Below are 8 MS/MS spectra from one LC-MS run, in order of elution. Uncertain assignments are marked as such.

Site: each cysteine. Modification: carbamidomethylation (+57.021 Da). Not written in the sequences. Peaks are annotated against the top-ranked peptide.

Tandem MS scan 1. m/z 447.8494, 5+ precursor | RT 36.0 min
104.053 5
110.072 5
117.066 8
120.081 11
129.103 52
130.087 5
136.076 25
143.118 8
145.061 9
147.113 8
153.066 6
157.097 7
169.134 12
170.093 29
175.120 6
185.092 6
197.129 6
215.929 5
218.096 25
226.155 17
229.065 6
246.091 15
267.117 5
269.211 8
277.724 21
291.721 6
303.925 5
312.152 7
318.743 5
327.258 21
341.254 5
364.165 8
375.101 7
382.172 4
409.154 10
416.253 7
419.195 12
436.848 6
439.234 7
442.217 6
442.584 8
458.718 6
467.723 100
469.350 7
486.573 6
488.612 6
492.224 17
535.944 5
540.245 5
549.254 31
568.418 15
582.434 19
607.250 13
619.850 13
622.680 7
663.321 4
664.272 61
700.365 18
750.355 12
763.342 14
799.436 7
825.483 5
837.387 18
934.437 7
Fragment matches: y1 (147.113), y4 (416.253), y8 (825.483), y12(2+) (619.850), y14(3+) (488.612), y18(3+) (622.680), b2 (145.061), y1-H2O (129.103), y1-NH3 (130.087), a2 (117.066), F immonium (120.081)
Assignment: SGPKPFSAPKPQTSPSPKPATK (strong, 90%)
Formula: C101H163N27O30 | Calculated monoisotopic mass: 2234.2059 Da | From protein: Adenylyl cyclase-associated protein 1 (Cap1, P40124)

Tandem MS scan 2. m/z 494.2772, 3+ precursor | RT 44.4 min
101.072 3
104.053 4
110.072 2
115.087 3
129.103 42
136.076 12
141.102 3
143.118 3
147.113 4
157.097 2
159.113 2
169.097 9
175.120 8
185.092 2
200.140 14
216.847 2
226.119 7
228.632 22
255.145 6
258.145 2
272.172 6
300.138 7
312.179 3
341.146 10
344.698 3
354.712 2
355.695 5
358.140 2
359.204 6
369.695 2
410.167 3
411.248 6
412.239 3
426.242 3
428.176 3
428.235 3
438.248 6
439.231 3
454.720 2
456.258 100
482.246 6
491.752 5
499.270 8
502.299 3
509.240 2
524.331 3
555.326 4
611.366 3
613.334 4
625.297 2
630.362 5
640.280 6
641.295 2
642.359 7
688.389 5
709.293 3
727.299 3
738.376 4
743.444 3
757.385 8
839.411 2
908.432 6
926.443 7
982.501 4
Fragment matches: y1 (147.113), y4 (502.299), y5 (630.362), y6 (743.444), b5 (625.297), b6 (738.376), b6(2+) (369.695), y1-H2O (129.103), y2-NH3 (258.145), y5-NH3 (613.334), Q immonium (101.072), H immonium (110.072)
Assignment: TKHEEILQNLQK (strong, 90%)
Formula: C64H109N19O21 | Calculated monoisotopic mass: 1479.8045 Da | From protein: CAP-Gly domain-containing linker protein 1 (Clip1, Q922J3)
Likely co-fragmented peptide: AKPAMPQDSVPSPR/3 at m/z 494.26, with y1 (175.120), b2 (200.140), y2 (272.172), y3 (359.204), y4 (456.258), b5 (499.270), y5 (555.326), y6 (642.359), y7 (757.385), b8 (839.411), b9 (926.443), y9 (982.501)

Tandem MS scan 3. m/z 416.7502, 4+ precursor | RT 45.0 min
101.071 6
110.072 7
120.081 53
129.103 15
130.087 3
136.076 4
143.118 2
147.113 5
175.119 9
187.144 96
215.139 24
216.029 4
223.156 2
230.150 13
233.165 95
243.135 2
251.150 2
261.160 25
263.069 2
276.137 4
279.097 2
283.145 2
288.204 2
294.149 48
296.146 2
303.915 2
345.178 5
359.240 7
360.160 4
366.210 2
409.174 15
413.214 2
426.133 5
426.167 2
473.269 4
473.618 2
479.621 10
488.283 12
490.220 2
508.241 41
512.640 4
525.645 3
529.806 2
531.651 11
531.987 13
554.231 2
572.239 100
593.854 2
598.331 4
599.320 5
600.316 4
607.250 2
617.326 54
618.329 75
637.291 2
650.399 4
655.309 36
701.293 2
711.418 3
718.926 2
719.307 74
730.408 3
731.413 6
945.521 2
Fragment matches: y1 (147.113), y3 (413.214), y5 (598.331), y6 (711.418), y8 (945.521), y8(2+) (473.269), y9(2+) (529.806), y10(2+) (593.854), y11(2+) (650.399), y12(2+) (718.926), y12(3+) (479.621), y13(3+) (512.640), y14(3+) (531.651), y1-H2O (129.103), y1-NH3 (130.087), a2 (101.071), H immonium (110.072), y14(3+)+i (531.987)
Assignment: AGVHIKLPHLGKHEK (strong, 90%)
Formula: C76H126N24O18 | Calculated monoisotopic mass: 1662.9682 Da | From protein: Creatine kinase B-type (Ckb, Q04447)

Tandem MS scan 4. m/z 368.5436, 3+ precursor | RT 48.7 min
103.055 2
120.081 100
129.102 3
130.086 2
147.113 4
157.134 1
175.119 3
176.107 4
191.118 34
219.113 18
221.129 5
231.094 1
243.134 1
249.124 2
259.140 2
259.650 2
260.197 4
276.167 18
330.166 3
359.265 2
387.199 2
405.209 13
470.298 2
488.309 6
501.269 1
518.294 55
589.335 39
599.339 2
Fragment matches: y1 (147.113), y2 (260.197), b2 (231.094), y1-H2O (129.102), y1-NH3 (130.086), y5-H2O(2+) (259.140), b5-H2O(2+) (276.167)
Assignment: TEKLPMGSIK (moderate, 70%)

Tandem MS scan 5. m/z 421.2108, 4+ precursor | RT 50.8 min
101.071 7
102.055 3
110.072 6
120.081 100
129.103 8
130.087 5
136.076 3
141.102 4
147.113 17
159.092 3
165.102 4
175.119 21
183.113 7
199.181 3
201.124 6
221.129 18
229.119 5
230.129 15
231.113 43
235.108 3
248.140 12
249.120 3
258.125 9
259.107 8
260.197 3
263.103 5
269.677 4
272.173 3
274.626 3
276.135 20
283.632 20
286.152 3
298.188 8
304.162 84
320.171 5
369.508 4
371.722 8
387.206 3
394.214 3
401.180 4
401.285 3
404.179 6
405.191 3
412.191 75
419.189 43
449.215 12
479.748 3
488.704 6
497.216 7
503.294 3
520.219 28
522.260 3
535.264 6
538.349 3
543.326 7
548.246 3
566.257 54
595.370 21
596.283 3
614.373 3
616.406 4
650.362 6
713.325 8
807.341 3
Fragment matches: y1 (175.119), y4 (503.294), y5 (650.362), y6(2+) (394.214), y8(2+) (479.748), b2 (320.171), b3 (449.215), b4 (596.283), y9-NH3(2+) (535.264), Q immonium (101.071), E immonium (102.055), H immonium (110.072), F immonium (120.081), Y immonium (136.076)
Assignment: RYEFQGNHFQVTR (very strong, 99%)
Formula: C75H108N24O21 | Calculated monoisotopic mass: 1680.8121 Da

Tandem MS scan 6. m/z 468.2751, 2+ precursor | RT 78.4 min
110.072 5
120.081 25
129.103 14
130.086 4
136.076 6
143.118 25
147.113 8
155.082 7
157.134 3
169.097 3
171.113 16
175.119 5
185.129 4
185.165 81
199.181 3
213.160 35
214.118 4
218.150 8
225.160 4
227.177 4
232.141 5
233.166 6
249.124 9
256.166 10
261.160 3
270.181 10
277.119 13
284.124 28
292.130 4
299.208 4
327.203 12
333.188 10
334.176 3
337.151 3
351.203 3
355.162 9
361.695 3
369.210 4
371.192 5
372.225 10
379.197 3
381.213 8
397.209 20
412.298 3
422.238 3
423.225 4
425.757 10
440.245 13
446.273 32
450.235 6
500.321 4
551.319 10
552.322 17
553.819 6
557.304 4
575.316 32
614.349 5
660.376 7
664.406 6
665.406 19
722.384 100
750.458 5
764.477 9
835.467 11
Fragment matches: y1 (175.119), y2 (232.141), y3 (333.188), y4 (446.273), y5 (575.316), y6 (722.384), y6(2+) (361.695), y7 (835.467), b2 (213.160), y5-H2O (557.304), a2 (185.165), int(LF-CO) (233.166), int(FE-CO) (249.124), int(LF) (261.160), int(FE) (277.119), F immonium (120.081)
Assignment: VLFELTGR with an M+1 precursor (strong, 90%) or VLRSFGTR (very weak, 5%)
More than one peptide fits the precursor and some of the fragments.
Formula: C43H71N11O12 | Calculated monoisotopic mass: 933.5284 Da
Likely co-fragmented peptide: LAAAILGGVDQIHIKPGAK/4 at m/z 468.78, with y1 (147.113), b2 (185.129), y2 (218.150), b3 (256.166), b4 (327.203), y4 (372.225), y5 (500.321), y7 (750.458)

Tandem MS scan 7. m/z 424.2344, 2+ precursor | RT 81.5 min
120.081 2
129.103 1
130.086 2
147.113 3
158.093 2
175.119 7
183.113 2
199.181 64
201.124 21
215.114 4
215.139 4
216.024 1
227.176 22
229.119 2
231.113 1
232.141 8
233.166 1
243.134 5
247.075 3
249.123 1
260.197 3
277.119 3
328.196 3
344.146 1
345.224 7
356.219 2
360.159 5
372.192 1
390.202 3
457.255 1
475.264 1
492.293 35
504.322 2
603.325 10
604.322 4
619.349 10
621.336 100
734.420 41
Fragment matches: y1 (147.113), y2 (260.197), y4 (504.322), y5 (619.349), b2 (229.119), b3 (344.146), y1-H2O (129.103), y1-NH3 (130.086), a2 (201.124)
Assignment: DLDMLIK (strong, 90%)
Formula: C37H66N8O12S | Calculated monoisotopic mass: 846.4521 Da | From protein: Nucleobindin-2 (Nucb2, P81117)

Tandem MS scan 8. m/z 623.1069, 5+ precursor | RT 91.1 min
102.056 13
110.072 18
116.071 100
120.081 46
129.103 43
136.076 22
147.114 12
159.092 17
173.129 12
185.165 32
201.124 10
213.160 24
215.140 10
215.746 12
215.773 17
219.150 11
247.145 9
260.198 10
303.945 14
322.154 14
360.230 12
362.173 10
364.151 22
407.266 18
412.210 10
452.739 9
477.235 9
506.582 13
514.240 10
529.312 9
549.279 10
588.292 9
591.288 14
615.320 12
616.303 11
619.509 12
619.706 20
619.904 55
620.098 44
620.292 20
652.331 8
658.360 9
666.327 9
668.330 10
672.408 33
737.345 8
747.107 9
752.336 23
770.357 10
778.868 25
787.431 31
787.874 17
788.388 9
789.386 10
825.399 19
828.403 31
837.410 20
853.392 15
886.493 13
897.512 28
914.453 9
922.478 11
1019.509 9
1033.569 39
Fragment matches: y9(2+) (549.279), y10(3+) (412.210), y11(2+) (668.330), y14(2+) (825.399), y15(3+) (588.292), b5 (529.312), b6 (658.360), b14(2+) (789.386), b12-H2O(2+) (666.327), prec-H2O(5+) (619.509), prec-NH3(5+) (619.706), E immonium (102.056), H immonium (110.072), prec-NH3(5+)+i (619.904)
Assignment: KGMLVEKESMDTIDQATHLVEQAHNMR (strong, 90%)
Formula: C129H215N39O44S3 | Calculated monoisotopic mass: 3110.4947 Da | From protein: Laminin subunit alpha-4 (Lama4, P97927)

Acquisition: Sampled organism(s): Mus musculus. Digestion enzyme: trypsin. Instrument used: Q Exactive HF-X. Fragmentation used: HCD.